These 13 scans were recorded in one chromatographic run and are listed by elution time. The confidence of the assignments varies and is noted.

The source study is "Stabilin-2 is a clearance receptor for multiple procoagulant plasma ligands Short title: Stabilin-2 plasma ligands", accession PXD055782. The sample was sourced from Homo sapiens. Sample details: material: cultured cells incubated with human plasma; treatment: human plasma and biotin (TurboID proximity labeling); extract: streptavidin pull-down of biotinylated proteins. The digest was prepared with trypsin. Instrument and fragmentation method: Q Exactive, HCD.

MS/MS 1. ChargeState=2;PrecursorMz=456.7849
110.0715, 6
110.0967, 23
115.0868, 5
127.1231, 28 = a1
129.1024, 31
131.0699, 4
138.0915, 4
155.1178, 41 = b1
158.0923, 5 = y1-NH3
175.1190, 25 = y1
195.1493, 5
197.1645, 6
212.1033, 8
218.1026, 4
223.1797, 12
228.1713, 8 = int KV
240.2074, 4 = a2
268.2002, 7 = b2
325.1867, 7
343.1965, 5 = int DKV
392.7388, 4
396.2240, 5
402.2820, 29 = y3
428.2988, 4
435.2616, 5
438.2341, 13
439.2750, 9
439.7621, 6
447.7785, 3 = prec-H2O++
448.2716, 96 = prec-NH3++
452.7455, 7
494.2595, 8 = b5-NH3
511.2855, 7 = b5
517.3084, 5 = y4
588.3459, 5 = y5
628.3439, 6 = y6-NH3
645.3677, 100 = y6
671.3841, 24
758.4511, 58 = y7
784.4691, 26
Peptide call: (+26)-KLGADKVR (high)
Protein's organism: Escherichia coli

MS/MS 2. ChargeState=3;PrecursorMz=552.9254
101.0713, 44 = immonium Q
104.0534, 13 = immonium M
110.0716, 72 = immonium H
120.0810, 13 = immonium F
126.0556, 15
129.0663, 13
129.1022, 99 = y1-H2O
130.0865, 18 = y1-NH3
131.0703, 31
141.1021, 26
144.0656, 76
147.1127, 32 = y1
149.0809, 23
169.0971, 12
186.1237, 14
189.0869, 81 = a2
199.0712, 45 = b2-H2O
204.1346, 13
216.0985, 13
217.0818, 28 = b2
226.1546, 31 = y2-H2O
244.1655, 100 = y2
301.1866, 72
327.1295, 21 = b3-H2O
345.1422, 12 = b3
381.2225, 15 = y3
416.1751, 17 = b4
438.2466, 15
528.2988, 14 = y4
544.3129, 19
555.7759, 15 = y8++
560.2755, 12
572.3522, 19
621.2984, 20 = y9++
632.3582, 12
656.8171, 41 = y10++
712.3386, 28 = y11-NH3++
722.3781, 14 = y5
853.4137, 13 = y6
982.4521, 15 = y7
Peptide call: DTQAMKEMH(cam)FHPK (moderate) / DTQAMKEMHFH(cam)PK (very low)
Positional isomers that this scan does not fully resolve.

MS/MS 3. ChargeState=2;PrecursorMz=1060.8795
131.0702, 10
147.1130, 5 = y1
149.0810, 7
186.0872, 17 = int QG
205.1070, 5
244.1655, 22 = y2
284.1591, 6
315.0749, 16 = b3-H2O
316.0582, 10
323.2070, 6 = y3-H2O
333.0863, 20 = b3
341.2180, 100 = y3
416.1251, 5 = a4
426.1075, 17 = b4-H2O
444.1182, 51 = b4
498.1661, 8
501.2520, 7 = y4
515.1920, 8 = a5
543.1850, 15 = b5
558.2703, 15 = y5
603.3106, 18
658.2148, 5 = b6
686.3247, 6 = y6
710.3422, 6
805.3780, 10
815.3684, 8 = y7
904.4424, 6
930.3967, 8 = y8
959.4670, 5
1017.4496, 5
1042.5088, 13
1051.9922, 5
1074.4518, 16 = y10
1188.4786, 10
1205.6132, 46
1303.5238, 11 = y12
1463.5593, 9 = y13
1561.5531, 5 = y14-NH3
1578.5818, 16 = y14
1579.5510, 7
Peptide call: C(cam)DGQ(-nh3)VDC(cam)DNGSDEQGC(cam)PPK (moderate)

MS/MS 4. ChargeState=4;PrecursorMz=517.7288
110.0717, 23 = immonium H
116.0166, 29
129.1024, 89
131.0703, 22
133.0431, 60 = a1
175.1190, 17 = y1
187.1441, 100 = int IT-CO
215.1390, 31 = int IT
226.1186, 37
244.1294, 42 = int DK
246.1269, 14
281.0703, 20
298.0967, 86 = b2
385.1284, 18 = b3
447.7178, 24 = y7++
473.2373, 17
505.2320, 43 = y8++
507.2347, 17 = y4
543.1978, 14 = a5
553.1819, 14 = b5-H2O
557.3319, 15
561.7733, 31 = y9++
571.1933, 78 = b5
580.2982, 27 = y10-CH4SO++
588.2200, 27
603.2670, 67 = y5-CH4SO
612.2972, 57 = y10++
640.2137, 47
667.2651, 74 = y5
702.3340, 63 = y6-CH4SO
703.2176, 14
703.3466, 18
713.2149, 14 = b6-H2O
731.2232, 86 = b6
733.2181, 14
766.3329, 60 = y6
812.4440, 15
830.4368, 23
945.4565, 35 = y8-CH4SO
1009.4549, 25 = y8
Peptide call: C(cam)HSGEC(cam)ITLDKVC(cam)NM(ox)AR picked at isotope +1 (very high)
Protein's organism: Homo sapiens

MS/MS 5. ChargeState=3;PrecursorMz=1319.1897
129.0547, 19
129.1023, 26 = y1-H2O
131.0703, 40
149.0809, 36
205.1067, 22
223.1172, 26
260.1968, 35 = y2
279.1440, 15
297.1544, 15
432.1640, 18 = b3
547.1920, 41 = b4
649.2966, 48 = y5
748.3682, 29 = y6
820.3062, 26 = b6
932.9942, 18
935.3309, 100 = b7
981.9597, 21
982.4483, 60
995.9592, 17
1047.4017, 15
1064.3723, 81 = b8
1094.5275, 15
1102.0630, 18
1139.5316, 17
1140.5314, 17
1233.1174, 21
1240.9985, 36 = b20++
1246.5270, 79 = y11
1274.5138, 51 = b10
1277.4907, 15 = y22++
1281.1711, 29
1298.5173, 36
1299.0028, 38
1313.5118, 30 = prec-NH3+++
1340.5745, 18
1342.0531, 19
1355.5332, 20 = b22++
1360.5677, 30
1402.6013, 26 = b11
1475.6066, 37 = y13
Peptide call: DC(cam)RDWSDEPIKEC(cam)GTNEC(cam)LDNN(deam)GGC(cam)SHVC(cam)NDLK (moderate) / DC(cam)RDWSDEPIKEC(cam)GTNEC(cam)LDN(deam)NGGC(cam)SHVC(cam)NDLK (very low)
Positional isomers that this scan does not fully resolve.
Protein's organism: Homo sapiens

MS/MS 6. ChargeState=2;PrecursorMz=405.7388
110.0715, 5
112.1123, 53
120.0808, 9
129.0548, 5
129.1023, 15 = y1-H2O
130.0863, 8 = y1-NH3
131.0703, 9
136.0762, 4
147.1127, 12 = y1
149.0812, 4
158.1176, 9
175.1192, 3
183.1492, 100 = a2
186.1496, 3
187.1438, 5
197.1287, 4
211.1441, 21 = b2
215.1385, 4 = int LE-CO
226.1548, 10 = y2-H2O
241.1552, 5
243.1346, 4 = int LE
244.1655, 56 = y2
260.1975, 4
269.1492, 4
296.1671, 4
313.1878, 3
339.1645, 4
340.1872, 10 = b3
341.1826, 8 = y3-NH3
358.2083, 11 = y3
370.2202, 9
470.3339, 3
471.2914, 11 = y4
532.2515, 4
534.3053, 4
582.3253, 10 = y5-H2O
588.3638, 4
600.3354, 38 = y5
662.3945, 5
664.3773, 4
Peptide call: (+26)-ALELNPK (high)

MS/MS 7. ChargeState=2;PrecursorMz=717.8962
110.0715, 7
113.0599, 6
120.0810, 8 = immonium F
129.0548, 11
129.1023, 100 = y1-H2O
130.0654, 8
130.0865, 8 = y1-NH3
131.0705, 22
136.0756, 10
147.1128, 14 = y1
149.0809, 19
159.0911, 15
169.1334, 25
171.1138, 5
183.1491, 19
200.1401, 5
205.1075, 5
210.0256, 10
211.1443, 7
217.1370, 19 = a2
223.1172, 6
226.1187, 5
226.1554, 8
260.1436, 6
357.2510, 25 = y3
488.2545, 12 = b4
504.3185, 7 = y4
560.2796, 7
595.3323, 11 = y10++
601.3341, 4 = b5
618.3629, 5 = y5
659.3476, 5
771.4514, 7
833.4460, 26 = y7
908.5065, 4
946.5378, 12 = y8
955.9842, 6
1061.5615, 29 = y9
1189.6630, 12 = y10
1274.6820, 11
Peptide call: LMKDISQNFPIK picked at isotope +1 (very high)
Protein's organism: Homo sapiens

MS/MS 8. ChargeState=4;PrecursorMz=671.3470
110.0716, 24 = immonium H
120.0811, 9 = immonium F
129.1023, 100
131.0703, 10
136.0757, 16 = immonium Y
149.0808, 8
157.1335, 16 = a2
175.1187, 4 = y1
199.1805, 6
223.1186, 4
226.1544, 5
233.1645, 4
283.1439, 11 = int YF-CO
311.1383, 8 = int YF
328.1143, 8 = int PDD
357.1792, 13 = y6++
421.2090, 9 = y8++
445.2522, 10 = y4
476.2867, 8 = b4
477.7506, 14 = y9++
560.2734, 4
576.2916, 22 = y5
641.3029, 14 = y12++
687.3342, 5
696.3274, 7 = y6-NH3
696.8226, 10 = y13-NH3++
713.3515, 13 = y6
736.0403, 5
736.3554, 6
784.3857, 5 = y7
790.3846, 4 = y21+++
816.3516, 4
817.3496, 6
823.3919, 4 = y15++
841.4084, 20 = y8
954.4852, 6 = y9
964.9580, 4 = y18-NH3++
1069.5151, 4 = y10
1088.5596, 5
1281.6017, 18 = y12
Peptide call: ALKYFLQATHVQPDDIGAHMNVGR picked at isotope +1 (very high)
Protein's organism: Homo sapiens

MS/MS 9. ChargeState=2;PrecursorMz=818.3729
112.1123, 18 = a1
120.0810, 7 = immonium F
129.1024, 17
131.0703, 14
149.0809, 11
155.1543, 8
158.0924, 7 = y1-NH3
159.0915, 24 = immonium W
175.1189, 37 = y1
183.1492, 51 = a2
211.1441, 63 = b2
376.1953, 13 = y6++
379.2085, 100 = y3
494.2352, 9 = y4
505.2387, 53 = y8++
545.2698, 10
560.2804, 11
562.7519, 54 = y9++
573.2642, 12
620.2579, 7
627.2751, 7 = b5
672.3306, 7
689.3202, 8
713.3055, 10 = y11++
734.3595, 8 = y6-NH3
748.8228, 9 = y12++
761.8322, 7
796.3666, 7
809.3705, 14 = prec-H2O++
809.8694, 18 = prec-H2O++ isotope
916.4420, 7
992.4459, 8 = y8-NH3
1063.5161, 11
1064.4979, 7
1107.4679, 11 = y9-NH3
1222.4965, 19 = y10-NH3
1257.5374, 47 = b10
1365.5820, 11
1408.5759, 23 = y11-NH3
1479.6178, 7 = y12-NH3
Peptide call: (+26)-IAWDDEETRDGFR (high)
Protein's organism: Homo sapiens

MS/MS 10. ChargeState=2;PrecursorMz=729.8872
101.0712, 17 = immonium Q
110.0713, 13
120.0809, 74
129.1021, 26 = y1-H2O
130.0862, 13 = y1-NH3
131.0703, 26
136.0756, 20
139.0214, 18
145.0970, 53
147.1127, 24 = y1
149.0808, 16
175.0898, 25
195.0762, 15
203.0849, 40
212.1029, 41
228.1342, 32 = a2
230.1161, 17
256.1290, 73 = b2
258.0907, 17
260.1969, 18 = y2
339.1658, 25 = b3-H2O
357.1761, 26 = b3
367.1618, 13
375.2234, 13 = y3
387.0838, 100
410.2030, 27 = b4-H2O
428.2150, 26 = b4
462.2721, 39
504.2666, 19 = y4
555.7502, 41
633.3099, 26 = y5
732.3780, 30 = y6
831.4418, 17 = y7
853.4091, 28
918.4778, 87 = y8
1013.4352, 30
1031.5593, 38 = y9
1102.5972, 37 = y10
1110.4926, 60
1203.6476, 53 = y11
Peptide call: (+26)-TQTAISVVEEDLK (moderate)

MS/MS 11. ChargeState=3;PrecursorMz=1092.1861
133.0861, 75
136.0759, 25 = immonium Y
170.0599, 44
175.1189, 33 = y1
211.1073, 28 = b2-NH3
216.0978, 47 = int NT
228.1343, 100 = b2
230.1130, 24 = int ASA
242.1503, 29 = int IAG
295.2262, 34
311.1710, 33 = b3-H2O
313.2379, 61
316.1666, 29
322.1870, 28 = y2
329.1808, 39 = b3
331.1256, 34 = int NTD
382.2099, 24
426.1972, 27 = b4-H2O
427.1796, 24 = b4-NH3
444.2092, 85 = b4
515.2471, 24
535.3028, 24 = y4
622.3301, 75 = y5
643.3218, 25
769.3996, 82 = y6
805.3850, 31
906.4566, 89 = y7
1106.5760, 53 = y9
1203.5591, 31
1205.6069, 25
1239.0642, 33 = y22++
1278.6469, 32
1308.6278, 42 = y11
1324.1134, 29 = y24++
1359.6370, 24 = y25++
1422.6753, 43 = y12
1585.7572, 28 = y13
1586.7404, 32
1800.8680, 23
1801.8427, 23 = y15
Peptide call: LNTDIAGLASAIDMSTN(deam)YNSDSLHFSNVFR (moderate) / LNTDIAGLASAIDMSTNYN(deam)SDSLHFSNVFR (very low)
Positional isomers that this scan does not fully resolve.
Protein's organism: Homo sapiens

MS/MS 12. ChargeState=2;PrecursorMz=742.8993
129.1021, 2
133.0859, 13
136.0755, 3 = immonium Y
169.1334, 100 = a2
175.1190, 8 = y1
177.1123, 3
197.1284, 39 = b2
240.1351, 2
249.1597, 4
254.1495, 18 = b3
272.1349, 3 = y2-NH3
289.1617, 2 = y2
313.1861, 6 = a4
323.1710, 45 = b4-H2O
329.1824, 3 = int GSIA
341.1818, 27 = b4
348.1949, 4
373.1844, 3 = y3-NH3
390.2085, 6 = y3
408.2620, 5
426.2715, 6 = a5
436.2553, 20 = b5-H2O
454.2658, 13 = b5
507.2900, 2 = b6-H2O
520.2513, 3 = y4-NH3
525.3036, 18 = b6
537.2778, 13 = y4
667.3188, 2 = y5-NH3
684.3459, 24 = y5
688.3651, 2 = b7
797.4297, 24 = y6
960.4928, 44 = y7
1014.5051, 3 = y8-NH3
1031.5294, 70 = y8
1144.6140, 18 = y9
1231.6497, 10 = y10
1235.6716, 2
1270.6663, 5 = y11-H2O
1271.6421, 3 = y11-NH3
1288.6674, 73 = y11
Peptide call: (+26)-AVGSIAYLFFTNR (high)
Protein's organism: Homo sapiens

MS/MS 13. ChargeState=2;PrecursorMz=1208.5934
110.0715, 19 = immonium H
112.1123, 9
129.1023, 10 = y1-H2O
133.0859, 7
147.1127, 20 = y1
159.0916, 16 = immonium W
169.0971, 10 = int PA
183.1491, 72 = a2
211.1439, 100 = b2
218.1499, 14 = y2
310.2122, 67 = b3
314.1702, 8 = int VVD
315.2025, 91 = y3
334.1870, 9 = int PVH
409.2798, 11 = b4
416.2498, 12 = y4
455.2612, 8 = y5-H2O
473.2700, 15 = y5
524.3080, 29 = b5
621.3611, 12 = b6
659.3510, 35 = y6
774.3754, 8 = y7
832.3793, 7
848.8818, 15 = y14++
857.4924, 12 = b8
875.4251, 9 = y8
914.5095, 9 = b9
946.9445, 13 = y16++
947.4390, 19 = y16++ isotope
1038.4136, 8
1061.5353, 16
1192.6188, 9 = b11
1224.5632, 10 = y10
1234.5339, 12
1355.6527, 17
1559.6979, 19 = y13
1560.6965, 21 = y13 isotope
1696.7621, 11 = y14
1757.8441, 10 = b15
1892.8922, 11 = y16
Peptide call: (+26)-AIVVDPVHGFMYWTDWGTPAK (high)
Protein's organism: Homo sapiens